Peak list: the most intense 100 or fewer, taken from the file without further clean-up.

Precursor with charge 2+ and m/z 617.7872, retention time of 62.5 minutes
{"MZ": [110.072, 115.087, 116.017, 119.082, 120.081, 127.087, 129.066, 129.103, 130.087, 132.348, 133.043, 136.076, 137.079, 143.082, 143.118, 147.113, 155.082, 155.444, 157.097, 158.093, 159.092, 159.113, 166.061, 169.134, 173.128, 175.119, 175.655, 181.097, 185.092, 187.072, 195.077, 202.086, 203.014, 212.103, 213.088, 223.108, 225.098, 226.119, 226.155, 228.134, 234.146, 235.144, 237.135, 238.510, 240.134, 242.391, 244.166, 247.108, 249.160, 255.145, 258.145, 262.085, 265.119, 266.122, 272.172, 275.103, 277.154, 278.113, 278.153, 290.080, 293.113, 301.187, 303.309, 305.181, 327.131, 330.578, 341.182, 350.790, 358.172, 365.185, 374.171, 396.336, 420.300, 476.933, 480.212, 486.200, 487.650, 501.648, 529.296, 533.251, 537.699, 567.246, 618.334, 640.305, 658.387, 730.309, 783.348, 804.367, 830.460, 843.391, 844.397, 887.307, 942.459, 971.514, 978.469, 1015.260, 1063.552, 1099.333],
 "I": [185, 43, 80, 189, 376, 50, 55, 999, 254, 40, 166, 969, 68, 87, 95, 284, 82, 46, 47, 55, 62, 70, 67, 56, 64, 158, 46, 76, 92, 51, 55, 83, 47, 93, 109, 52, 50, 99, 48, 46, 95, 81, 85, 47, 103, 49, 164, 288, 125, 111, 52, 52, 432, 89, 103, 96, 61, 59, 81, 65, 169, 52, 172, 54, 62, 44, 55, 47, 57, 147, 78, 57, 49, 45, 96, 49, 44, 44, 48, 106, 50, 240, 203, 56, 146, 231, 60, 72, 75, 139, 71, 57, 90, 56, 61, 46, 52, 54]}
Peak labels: {"129.10": "y1-H2O", "130.09": "y1-NH3", "136.08": "imm Y", "137.08": "imm Y M+1", "147.11": "y1", "265.12": "a2", "266.12": "a2 M+1", "275.10": "b2-H2O", "278.15": "y2", "293.11": "b2", "365.19": "y3", "374.17": "b3-H2O", "480.21": "y4", "567.25": "y5", "730.31": "y6", "843.39": "y7", "844.40": "y7 M+1", "942.46": "y8"}
Best candidate: EYVLYSDSMK (99%)
Modifications: none; Formula: C55H83N11O19S; Theoretical neutral mass: 1233.5587 Da; Error: +0.9 ppm; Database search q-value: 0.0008; Source protein: Sorting nexin-30 (Snx30, Q8CE50); Precursor neutral mass: 1233.560 Da; Residues whose order the peaks leave open: E1-Y2

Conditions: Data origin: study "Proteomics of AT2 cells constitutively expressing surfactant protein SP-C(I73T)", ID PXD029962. The sample was sourced from Mus musculus. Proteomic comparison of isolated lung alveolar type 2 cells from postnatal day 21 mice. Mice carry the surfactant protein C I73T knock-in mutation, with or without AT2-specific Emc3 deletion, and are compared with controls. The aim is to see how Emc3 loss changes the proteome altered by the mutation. Protein cleavage by trypsin. Precursors were fragmented using HCD; instrument: Q Exactive HF.